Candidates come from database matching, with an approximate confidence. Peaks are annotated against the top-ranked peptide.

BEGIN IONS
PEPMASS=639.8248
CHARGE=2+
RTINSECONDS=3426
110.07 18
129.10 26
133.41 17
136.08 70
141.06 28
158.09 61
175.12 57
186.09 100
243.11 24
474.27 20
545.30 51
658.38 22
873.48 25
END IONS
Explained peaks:
175.12 → y(1)
474.27 → y(4)
545.30 → y(5)
873.48 → y(8)
186.09 → b(2)
243.11 → b(3)
158.09 → a(2)
136.08 → imm Y
Proposed sequence: NAGYNTLAGLER
Estimated confidence: 99%
Mods: none
Formula: C54H87N17O19
Theoretical neutral mass: 1277.6364 Da
Explained intensity: 79%
Bonds covered: 6 of 11
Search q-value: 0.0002
Neutral mass: 1277.635 Da
Residues the ladder does not order: N1-A2, N5-L7, G9-E11

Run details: Species sampled: Microbacterium sp. LEw-1055. Experimental condition: strain: Viu22. The digestion used trypsin. Which instrument? Q Exactive HF.